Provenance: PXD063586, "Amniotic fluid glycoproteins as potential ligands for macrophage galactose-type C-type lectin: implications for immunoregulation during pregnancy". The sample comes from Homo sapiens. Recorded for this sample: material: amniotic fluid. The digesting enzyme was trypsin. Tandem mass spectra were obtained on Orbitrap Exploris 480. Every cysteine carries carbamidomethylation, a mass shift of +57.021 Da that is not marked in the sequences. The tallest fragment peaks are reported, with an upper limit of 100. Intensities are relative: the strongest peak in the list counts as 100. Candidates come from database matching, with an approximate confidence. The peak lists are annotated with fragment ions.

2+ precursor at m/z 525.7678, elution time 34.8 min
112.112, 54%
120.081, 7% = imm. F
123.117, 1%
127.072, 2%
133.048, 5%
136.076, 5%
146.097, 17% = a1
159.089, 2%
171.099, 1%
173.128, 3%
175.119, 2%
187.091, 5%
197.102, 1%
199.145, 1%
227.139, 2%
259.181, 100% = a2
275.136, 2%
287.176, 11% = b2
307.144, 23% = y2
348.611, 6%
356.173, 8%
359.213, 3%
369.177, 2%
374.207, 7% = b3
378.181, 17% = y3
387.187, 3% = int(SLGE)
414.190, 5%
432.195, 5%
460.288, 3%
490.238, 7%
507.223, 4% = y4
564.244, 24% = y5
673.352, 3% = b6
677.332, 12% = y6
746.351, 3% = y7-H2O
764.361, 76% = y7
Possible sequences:
1. (+26.02)-FISLGEACK 85%
2. anything else 15%
Modified residues: an acetaldehyde adduct on the N-terminus
Calculated mass: 1049.5216 Da
Precursor error: -0.5 ppm
Intensity explained: 72%
Backbone bonds with an ion: 6 of 8
Protein match: Complement C3 (C3, P01024)
Residues: 713-721
Taxon: Homo sapiens
Stretches of unproven order: F1-I2, C8-K9